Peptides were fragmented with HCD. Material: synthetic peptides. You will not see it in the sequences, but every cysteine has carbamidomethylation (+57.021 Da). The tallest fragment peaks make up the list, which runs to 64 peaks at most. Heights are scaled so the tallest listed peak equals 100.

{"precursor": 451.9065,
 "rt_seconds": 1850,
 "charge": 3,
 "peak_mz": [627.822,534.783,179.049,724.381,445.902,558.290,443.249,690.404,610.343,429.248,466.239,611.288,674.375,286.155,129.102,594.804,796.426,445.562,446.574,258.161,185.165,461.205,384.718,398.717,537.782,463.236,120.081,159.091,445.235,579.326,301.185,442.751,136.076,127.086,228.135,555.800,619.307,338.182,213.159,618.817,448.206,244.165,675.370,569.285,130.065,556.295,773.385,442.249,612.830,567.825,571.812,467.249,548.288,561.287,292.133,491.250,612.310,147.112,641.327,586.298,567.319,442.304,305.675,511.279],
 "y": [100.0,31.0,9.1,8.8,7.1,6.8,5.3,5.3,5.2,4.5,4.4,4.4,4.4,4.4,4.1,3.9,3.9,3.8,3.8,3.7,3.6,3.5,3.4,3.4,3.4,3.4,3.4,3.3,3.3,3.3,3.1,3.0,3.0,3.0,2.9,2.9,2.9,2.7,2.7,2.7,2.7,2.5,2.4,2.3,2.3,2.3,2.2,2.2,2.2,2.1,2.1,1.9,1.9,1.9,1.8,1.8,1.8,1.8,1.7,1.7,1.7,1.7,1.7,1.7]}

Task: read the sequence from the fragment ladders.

The precursor at m/z 451.9065 with charge 3+ has a neutral mass of 1352.698 Da.

y fragments, read from the C-terminus, starting with one water and one proton (19.018):
y1 147.112: +128.094 = K
y2 244.165: +97.053 = P
y3 301.185: +57.020 = G
y4 429.248: +128.063 = Q
y5 558.290: +129.042 = E
From the end of the y ladder to the whole peptide (MH+): 795.41 = a stretch that the mass alone does not identify

Reading the b ions from the N-terminus, with a proton (1.007) as the start:
b2 286.155: +285.148 = a gap, perhaps E + R, or V + W
b3 442.249: +156.094 = R
b5 610.343: +168.094 = a gap, perhaps A + P
b6 796.426: +186.083 = W

Sequence with mass gaps: [285.148]R[168.094]WEQGPK.

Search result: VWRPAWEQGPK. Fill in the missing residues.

VW weighs 285.148, for the gap of 285.148.
PA weighs 168.090, for the gap of 168.094.
Its calculated mass is 1352.699 Da, and the precursor gives 1352.698.

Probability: 99%
Fragment assignments: 147.112 -> y1 +K | 244.165 -> y2 +P | 301.185 -> y3 +G | 429.248 -> y4 +Q | 558.290 -> y5 +E | 534.783 -> y9(2+) | 627.822 -> y10(2+) +W | 286.155 -> b2 +VW | 442.249 -> b3 +R | 610.343 -> b5 +PA | 305.675 -> b5(2+) | 796.426 -> b6 +W | 398.717 -> b6(2+) | 463.236 -> b7(2+) +E | 129.102 -> y1-H2O | 618.817 -> y10-H2O(2+) | 619.307 -> y10-NH3(2+) | 258.161 -> a2 | 445.902 -> p-H2O(3+) | 511.279 -> int WRPA | 159.091 -> immonium W